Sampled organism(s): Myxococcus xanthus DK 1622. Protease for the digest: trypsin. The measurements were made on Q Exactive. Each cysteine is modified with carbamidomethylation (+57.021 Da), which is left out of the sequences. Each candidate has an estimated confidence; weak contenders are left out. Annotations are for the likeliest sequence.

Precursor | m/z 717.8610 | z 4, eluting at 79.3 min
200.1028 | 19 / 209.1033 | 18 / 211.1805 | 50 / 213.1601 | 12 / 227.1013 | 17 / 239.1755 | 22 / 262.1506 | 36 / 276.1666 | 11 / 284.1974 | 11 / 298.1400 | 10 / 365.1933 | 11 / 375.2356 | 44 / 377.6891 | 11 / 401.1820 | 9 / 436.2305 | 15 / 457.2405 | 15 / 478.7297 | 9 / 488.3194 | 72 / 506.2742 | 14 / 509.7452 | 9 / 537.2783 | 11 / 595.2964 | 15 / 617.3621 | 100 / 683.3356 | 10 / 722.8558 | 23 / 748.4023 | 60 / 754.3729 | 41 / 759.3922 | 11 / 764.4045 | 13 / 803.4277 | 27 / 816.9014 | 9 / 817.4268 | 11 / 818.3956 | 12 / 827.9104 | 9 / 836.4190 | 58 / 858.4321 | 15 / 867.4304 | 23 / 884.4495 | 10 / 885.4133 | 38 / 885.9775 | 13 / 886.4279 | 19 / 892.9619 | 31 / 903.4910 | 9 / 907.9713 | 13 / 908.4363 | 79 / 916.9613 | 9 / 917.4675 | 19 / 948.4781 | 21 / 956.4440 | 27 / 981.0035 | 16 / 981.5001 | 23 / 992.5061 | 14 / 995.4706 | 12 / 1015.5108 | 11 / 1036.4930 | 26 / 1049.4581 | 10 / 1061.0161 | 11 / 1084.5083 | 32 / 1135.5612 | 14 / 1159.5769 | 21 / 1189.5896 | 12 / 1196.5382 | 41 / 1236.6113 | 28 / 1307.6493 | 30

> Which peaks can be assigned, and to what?
- 262.1506: y2 +SR
- 375.2356: y3 +L
- 488.3194: y4 +L
- 617.3621: y5 +E
- 748.4023: y6 +M
- 908.4363: y7 +C
- 1036.4930: y8 +Q
- 1135.5612: y9 +V
- 1236.6113: y10 +T
- 1307.6493: y11 +A
- 722.8558: y12++ +H
- 836.4190: y15++ +GVA
- 892.9619: y16++ +L
- 992.5061: y18++ +AQ
- 457.2405: b4
- 683.3356: b6 +PE
- 754.3729: b7 +A
- 377.6891: b7++
- 885.4133: b8 +M
- 956.4440: b9 +A
- 478.7297: b9++
- 1084.5083: b10 +Q
- 867.4304: b17++
- 916.9613: b18++ +V
- 981.0035: b19++ +Q
- 1061.0161: b20++ +C
- 509.7452: y8-H2O++
- 827.9104: y15-NH3++
- 884.4495: y16-NH3++
- 948.4781: y17-NH3++
- 858.4321: b17-H2O++
- 907.9713: b18-H2O++
- 200.1028: AQ internal
- 209.1033: AH internal
- 227.1013: PE internal
- 298.1400: PEA internal
- 365.1933: GVAH internal
- 917.4675: b18++ isotope
- 981.5001: b19++ isotope

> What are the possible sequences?
VKDNPEAMAQLGVAHATVQCMELLSR
Reliability: confident, 99%

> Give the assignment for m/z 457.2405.
At m/z 457.2405 the ion is b4, which denotes the first 4 residues (VKDN), charge 1+.

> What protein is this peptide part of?
Methylenetetrahydrofolate reductase (metF, Q1D7X5), residues 238 to 263.

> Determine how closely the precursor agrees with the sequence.
The m/z should be 717.8596 in theory, so the error is +2.0 ppm.